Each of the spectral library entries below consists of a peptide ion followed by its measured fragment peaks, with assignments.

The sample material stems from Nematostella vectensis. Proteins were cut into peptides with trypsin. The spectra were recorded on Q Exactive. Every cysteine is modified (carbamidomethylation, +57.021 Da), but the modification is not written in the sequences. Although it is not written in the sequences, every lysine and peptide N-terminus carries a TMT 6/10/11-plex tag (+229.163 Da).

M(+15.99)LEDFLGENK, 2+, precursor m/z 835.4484
110.071	4	?
120.081	2	imm(F)
136.075	2	?
140.047	2	?
175.118	2	?
175.156	2	?
188.159	2	?
230.169	27	intact tag
248.180	2	?
285.211	2	?
313.206	5	?
372.279	2	?
376.275	8	y1
377.204	3	b1
426.290	2	b2-CH4SO
490.317	8	y2
555.333	4	b3-CH4SO
619.364	2	y3
670.359	13	b4-CH4SO
676.380	10	y4
734.357	2	b4
760.428	2	?
789.467	4	y5
817.426	5	b5-CH4SO
930.510	5	b6-CH4SO
936.532	9	y6
987.528	2	b7-CH4SO
1051.560	4	y7
1116.573	3	b8-CH4SO
1180.599	4	?
1230.620	2	b9-CH4SO
1248.632	2	?
1293.687	4	y9
1376.722	3	?
1448.757	11	?
1463.785	4	?
1512.772	2	?
1535.805	10	?
1587.873	4	?
1605.882	100	?
Match probability: 99%